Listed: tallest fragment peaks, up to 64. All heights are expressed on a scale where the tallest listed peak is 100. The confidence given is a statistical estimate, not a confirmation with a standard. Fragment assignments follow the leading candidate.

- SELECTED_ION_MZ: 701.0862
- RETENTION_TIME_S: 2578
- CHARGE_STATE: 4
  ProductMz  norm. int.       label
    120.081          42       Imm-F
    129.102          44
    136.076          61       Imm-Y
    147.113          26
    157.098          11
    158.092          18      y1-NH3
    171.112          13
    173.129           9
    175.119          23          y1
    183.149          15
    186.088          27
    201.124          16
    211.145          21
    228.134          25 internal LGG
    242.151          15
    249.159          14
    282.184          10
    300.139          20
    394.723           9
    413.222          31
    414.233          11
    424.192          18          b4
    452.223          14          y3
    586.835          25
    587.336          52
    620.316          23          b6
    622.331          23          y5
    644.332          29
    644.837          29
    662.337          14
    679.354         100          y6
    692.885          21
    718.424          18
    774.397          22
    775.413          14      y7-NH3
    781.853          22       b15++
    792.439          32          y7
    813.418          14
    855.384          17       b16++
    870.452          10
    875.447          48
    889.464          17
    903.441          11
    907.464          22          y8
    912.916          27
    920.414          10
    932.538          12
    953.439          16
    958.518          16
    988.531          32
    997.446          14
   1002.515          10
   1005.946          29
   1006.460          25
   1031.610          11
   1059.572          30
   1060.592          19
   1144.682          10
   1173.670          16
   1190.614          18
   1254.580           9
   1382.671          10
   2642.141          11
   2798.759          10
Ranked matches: {"HNTAPVLNGGYHGEDFNADLGGINYR": "fairly high"}
PTMs: none
Chemical formula: C122H177N37O40
Error: +7.3 ppm
Cleavages seen: 10 of 25
Observed mass: 2800.316 Da
Order not shown by the fragments: H1-A4, P5-V6, L7-D15, N17-A18, G22-I23, N24-Y25

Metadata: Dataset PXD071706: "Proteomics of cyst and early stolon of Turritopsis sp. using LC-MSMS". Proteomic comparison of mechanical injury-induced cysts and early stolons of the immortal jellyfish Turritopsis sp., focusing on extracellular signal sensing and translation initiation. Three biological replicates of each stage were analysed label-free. Conditions of this sample: organism: Turritopsis sp; material: cyst; treatment: mechanical injury. Enzyme used for proteolysis: trypsin. The measurements used LTQ Orbitrap as the mass spectrometer and HCD for fragmentation.